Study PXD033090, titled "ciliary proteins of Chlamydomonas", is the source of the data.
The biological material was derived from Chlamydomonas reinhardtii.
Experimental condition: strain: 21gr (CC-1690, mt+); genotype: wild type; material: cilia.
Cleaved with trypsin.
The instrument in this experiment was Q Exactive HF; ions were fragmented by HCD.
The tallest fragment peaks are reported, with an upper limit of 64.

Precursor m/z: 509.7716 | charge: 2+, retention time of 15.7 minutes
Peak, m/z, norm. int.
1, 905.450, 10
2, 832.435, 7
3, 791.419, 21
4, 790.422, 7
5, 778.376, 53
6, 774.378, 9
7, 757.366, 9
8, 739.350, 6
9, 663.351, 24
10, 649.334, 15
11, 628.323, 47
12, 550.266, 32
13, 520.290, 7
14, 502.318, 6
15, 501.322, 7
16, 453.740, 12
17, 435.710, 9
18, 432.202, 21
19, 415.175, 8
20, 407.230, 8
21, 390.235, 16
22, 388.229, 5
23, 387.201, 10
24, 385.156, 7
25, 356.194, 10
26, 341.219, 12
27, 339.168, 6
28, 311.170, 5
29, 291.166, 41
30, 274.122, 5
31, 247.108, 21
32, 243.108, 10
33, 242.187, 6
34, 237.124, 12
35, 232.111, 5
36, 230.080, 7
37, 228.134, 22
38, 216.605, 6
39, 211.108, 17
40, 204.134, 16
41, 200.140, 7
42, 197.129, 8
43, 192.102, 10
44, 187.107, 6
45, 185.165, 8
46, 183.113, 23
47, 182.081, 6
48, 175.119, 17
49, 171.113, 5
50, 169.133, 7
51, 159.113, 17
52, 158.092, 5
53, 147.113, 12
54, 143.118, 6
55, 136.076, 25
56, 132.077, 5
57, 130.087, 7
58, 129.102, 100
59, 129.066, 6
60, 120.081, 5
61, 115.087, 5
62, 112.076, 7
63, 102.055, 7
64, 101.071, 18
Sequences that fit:
1) LNQLC(+57.02)VSGK (almost certain, 99%)
Monoisotopic mass: 1017.5277 Da | Explained intensity: 41% | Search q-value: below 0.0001 | Source protein: Pherophorin-C3 protein (CHLRE_06g278162v5, Q3HTK4) | Species: Chlamydomonas reinhardtii | Precursor neutral mass: 1017.529 Da | Stretches of unproven order: none
Identified fragments:
| m/z | ion |
|---|---|
| 101.071 | imm. Q |
| 129.102 | y1-H2O |
| 130.087 | y1-NH3 |
| 147.113 | y1 |
| 187.107 | y2-NH3 |
| 200.140 | a2 |
| 204.134 | y2 |
| 211.108 | b2-NH3 |
| 228.134 | b2 |
| 291.166 | y3 |
| 339.168 | b3-NH3 |
| 356.194 | b3 |
| 387.201 | y7-H2O(2+) |
| 390.235 | y4 |
| 550.266 | y5 |
| 663.351 | y6 |
| 774.378 | y7-NH3 |
| 905.450 | y8 |